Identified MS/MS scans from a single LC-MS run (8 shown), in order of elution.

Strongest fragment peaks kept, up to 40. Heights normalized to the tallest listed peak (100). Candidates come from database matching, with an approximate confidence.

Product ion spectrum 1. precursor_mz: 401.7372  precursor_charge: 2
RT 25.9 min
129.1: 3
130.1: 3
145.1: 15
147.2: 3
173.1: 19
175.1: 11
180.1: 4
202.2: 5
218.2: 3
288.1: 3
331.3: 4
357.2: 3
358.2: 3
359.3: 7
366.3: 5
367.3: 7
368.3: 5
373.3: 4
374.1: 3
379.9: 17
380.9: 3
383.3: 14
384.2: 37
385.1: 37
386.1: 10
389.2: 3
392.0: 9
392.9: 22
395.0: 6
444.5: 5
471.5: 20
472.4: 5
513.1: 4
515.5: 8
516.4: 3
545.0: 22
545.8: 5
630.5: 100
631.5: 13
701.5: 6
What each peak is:
630.5	y6
392.9	precursor-H2O^2+
173.1	b2
145.1	a2
631.5	y6 isotope
515.5	y5
359.3	b4
701.5	y7
472.4	b5
444.5	y4
331.3	y3
288.1	b3
218.2	y2
516.4	y5 isotope
130.1	y1-NH3
129.1	y1-H2O
147.2	y1
Candidate: TADALIAK 0.99
Mods: none | Formula: C35H63N9O12 | Calculated mass: 801.4596 Da | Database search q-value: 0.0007 | Order not fixed by the main ion series: none

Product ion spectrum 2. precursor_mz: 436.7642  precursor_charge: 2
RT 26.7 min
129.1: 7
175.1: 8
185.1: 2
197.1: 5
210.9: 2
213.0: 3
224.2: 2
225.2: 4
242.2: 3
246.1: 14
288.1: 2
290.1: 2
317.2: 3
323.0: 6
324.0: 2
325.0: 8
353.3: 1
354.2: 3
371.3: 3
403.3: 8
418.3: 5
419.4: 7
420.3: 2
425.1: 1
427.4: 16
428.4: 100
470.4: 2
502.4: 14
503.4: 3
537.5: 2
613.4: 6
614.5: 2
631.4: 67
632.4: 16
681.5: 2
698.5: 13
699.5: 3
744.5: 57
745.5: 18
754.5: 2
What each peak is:
631.4	y5
744.5	y6
745.5	y6 isotope
632.4	y5 isotope
502.4	y4
698.5	b6
175.1	y1
403.3	y3
613.4	y5-H2O
225.2	b2-NH3
503.4	y4 isotope
242.2	b2
371.3	b3
699.5	b6 isotope
354.2	b3-NH3
224.2	b2-H2O
470.4	b4
681.5	b6-NH3
353.3	b3-H2O
Candidate: KIEVLDR 0.99
Mods: none | Formula: C38H69N11O12 | Calculated mass: 871.5127 Da | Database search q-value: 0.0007 | Order not fixed by the main ion series: L5-D6

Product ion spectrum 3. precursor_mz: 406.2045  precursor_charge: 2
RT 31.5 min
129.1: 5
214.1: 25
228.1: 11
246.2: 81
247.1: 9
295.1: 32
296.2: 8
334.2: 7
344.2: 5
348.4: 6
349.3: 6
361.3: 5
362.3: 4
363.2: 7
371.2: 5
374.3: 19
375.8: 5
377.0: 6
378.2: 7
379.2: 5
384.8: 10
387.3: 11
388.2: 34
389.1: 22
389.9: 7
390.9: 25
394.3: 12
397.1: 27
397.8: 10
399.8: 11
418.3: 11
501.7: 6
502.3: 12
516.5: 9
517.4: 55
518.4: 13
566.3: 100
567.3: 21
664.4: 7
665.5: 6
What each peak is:
566.3	b5
246.2	y2
517.4	y5
295.1	b2
397.1	precursor-H2O^2+
567.3	b5 isotope
518.4	y5 isotope
394.3	b3
228.1	y2-H2O
418.3	y4
664.4	y6
129.1	y1-H2O
361.3	y3
344.2	y3-NH3
Candidate: FM[Oxidation]VGDVK 0.99
Mods: oxidation on M2 | Formula: C36H58N8O11S | Calculated mass: 810.3946 Da | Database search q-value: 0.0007 | Order not fixed by the main ion series: V6-K7

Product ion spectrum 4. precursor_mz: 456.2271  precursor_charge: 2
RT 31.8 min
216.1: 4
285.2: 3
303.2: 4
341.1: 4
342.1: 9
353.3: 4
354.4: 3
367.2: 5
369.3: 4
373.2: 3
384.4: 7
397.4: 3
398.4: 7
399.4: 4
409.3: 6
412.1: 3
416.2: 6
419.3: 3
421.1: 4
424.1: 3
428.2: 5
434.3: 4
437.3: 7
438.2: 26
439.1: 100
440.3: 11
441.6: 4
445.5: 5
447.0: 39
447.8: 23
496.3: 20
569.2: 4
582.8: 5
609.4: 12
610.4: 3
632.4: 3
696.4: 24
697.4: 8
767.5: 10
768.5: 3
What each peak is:
447.0	precursor-H2O^2+
696.4	y6
496.3	y4
609.4	y5
767.5	y7
697.4	y6 isotope
416.2	b5
409.3	y3
216.1	b3
303.2	b4
285.2	b4-H2O
768.5	y7 isotope
610.4	y5 isotope
632.4	b7-H2O
Candidate: SGASLSFDK 0.99
Mods: none | Formula: C39H62N10O15 | Calculated mass: 910.4396 Da | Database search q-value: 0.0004 | Order not fixed by the main ion series: S1-G2, F7-K9

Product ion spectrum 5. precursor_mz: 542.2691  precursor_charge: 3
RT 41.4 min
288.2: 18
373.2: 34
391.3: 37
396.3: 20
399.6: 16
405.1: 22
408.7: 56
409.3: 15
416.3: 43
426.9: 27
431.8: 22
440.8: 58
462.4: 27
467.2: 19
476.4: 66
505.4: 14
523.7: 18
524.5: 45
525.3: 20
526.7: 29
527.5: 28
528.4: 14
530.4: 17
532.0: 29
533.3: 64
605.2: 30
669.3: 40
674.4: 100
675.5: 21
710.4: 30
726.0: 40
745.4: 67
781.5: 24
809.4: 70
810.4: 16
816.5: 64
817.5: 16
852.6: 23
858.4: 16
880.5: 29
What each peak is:
674.4	y5
809.4	b7
745.4	y6
476.4	b9^2+
816.5	y7
440.8	b8^2+
408.7	y7^2+
416.3	y3
669.3	b12^2+
726.0	b13^2+
373.2	y6^2+
710.4	b6
605.2	b11^2+
880.5	b8
532.0	b10-H2O^2+
431.8	b8-H2O^2+
405.1	b7^2+
675.5	y5 isotope
396.3	b7-H2O^2+
467.2	b9-H2O^2+
288.2	y2
810.4	b7 isotope
817.5	y7 isotope
Candidate: TQHDDLVAAEEQLR 0.99
Mods: none | Formula: C67H109N21O26 | Calculated mass: 1623.7853 Da | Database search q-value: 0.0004 | Order not fixed by the main ion series: T1-L6

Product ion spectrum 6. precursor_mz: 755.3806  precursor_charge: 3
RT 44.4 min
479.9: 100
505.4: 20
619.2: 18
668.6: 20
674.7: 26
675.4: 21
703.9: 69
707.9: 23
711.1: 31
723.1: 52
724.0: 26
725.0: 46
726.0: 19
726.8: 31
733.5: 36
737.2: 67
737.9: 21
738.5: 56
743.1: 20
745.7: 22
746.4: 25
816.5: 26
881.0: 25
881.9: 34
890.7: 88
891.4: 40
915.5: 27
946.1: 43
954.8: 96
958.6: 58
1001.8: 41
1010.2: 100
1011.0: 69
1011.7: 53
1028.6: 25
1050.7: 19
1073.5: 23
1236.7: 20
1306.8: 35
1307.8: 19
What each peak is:
479.9	y8^2+
1010.2	b18^2+
954.8	y16^2+
890.7	y15^2+
958.6	y8
725.0	y12^2+
1306.8	b12
726.8	y19^3+
915.5	b9
674.7	y17^3+
816.5	b8
881.0	b16^2+
1028.6	b10
1073.5	y9
675.4	y11^2+
1236.7	y10
1307.8	b12 isotope
1050.7	b19-H2O^2+
619.2	y10^2+ or y5
Candidate: SGVLKTDDVLYDPNKDEEVK 0.99
Mods: none | Formula: C98H158N24O37 | Calculated mass: 2263.1220 Da | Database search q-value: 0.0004 | Order not fixed by the main ion series: G2-V3, T6-D8, P13-D16, V19-K20

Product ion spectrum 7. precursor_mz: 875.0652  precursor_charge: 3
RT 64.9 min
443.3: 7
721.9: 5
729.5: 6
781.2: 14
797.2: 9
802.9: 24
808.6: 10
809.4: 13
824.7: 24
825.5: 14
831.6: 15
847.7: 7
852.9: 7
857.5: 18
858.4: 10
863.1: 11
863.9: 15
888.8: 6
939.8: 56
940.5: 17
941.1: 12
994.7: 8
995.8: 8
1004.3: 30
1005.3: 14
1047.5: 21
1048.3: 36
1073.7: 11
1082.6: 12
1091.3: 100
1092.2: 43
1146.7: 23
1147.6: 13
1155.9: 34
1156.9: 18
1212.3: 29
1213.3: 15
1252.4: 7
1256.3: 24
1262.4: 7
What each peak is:
1091.3	b19^2+ or y18^2+
939.8	y15^2+
1155.9	y19^2+
1004.3	y16^2+
1212.3	y20^2+
824.7	y13^2+
1146.7	y19-H2O^2+
1047.5	y17^2+
781.2	y12^2+
808.6	y20^3+
888.8	y14^2+
Candidate: ISLESSETESNQEFDEEILHMR 0.90
Mods: none | Formula: C109H171N29O44S | Calculated mass: 2622.1755 Da | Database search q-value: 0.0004 | Order not fixed by the main ion series: I1-S2, E4-S5, N11-R22

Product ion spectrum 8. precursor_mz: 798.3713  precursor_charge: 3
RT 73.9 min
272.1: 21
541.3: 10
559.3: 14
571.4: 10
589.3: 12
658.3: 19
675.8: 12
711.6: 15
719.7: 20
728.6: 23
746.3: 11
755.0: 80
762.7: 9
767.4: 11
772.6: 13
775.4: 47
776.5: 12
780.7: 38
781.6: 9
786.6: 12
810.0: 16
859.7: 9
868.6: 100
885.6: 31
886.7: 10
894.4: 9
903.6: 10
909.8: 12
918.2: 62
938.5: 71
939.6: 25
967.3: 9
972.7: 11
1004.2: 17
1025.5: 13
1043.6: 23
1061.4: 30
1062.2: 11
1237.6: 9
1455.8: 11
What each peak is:
868.6	y15^2+
755.0	y13^2+
938.5	y7
918.2	y16^2+
775.4	y6
885.6	b8
1061.4	b19^2+
939.6	y7 isotope
728.6	b14^2+
1043.6	b10
719.7	b14-H2O^2+
658.3	b6
1004.2	b18^2+
810.0	b15^2+
711.6	y12^2+
559.3	b5
772.6	b7
1025.5	y18^2+ or b10-H2O
589.3	y5
776.5	y6 isotope
675.8	y11^2+
972.7	b9
1455.8	b14
571.4	y5-H2O
541.3	b5-H2O
886.7	b8 isotope
859.7	y15-H2O^2+
Candidate: DNDTIVNLSAGQNIYWDSDPR 0.99
Mods: none | Formula: C102H153N29O38 | Calculated mass: 2392.0931 Da | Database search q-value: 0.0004 | Order not fixed by the main ion series: D1-I5, G11-I14, D17-S18, P20-R21

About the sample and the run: Protease: trypsin. Spectra were acquired by CID fragmentation. Low-resolution MS/MS; allow 0.5 m/z on fragment masses.